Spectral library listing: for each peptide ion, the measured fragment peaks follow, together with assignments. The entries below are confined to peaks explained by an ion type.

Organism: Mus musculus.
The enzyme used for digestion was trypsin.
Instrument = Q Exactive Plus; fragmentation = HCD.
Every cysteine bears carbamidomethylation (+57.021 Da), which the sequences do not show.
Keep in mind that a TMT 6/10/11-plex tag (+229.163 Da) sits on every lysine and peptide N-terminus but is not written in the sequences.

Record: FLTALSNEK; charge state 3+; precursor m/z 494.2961
120.081 (10) [F immonium]; 230.170 (100) [whole tag]; 349.243 (6) [a1]; 376.275 (42) [y1]; 377.238 (23) [b1];
487.306 (6) [y2-H2O]; 490.321 (16) [b2]; 505.317 (17) [y2]; 573.359 (18) [b3-H2O]; 591.369 (30) [b3];
602.337 (6) [y3-NH3]; 619.359 (11) [y3]; 634.410 (6) [a4]; 644.395 (9) [b4-H2O]; 662.406 (41) [b4];
689.363 (10) [y4-NH3]; 706.392 (9) [y4]; 775.488 (6) [b5]
Posterior probability: 99%

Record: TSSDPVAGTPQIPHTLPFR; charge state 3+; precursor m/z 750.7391
110.071 (14) [H immonium]; 120.081 (9) [F immonium]; 175.118 (18) [y1]; 230.169 (26) [whole tag]; 331.217 (5) [b1];
336.165 (5) [internal PHT]; 339.201 (10) [internal PQI]; 376.712 (6) [y6-H2O²⁺]; 385.717 (9) [y6²⁺]; 402.212 (10) [y3-NH3];
419.238 (14) [y3]; 425.239 (6) [y7-H2O²⁺]; 434.244 (5) [y7²⁺]; 449.249 (6) [internal IPHT]; 532.322 (8) [y4];
620.307 (100) [b4]; 633.368 (14) [y5]; 717.358 (16) [b5]; 770.428 (6) [y6]; 788.431 (8) [a6];
816.426 (21) [b6]; 867.480 (64) [y7]; 887.463 (14) [b7]; 944.484 (10) [b8]; 980.564 (7) [y8];
1045.531 (11) [b9]; 1205.673 (18) [y10]
Posterior probability: 99%

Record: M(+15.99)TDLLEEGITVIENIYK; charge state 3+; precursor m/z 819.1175
102.055 (15) [E immonium]; 136.075 (14) [Y immonium]; 173.127 (11) [internal TV-CO]; 185.164 (6) [internal VI-CO]; 197.127 (10) [internal IT-H2O];
201.123 (13) [internal TV]; 213.159 (4) [internal VI]; 215.138 (12) [internal IT]; 230.169 (46) [whole tag]; 241.080 (11) [internal EE-H2O];
243.133 (18) [internal LE]; 244.091 (8) [internal EN]; 254.149 (30) [internal GIT-H2O]; 259.091 (12) [internal EE]; 272.159 (7) [internal GIT];
298.102 (5) [internal EEG-H2O]; 316.112 (11) [internal EEG]; 357.175 (10) [internal IEN]; 376.274 (53) [y1]; 529.278 (12) [b3-CH4SO];
539.336 (100) [y2]; 593.278 (15) [b3]; 642.365 (10) [b4-CH4SO]; 652.420 (17) [y3]; 706.360 (38) [b4];
755.446 (10) [b5-CH4SO]; 766.462 (29) [y4]; 877.488 (6) [y5-H2O]; 878.477 (6) [y5-NH3]; 884.485 (11) [b6-CH4SO];
895.504 (21) [y5]; 948.486 (32) [b6]; 991.559 (5) [y6-NH3]; 1008.585 (20) [y6]; 1013.527 (8) [b7-CH4SO];
1070.549 (14) [b8-CH4SO]; 1077.526 (17) [b7]; 1134.549 (31) [b8]; 1247.633 (5) [b9]; 1330.667 (6) [b10-H2O]
Posterior probability: 99%